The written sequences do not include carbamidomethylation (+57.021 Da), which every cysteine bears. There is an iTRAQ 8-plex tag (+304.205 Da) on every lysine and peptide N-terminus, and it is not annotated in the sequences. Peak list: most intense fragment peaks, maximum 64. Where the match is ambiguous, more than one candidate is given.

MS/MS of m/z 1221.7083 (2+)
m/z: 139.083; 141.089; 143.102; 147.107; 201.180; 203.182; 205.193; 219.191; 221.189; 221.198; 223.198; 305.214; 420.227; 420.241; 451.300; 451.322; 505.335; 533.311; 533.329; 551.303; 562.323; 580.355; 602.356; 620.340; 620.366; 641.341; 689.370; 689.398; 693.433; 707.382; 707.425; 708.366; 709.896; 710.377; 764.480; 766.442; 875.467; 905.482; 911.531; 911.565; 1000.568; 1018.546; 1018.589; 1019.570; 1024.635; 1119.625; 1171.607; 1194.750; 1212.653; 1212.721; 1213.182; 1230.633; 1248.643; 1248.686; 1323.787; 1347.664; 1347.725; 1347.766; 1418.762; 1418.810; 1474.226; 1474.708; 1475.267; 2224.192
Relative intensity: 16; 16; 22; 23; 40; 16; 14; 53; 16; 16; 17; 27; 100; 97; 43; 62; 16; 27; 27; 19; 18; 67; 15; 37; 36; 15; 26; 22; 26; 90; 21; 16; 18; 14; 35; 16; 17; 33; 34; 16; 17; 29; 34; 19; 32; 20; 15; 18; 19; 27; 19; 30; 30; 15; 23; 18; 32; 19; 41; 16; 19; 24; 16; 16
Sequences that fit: {"DLSSPTLTEVAIFAIEK": 0.99}
PTMs: only the fixed ones
Chemical formula: C97[13C]14H184N24[15N]2O34
Monoisotopic mass: 2441.3879 Da
Precursor mass error: +5.8 ppm
Bonds covered: 15 of 16
Interpreted peaks: [(305.214, "tag ion"), (420.241, "b1"), (451.322, "y1"), (505.335, "a2"), (533.329, "b2"), (580.355, "y2"), (602.356, "b3-H2O"), (620.366, "b3"), (689.370, "b4-H2O"), (693.433, "y3"), (707.382, "b4"), (764.480, "y4"), (905.482, "b6"), (911.565, "y5"), (1000.568, "b7-H2O"), (1018.589, "b7"), (1024.635, "y6"), (1119.625, "b8"), (1194.750, "y8"), (1213.182, "prec-NH3++"), (1230.633, "b9-H2O"), (1248.643, "b9"), (1323.787, "y9"), (1347.725, "b10"), (1418.762, "b11")]

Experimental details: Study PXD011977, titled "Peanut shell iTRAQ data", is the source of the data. Sample species: Arachis hypogaea. Experimental condition: run type: fraction series; material: shell; extract: high-pH reversed-phase peptide fraction; itraq channels: mixed treatment conditions. The protease used was trypsin. Data were collected on TripleTOF 5600.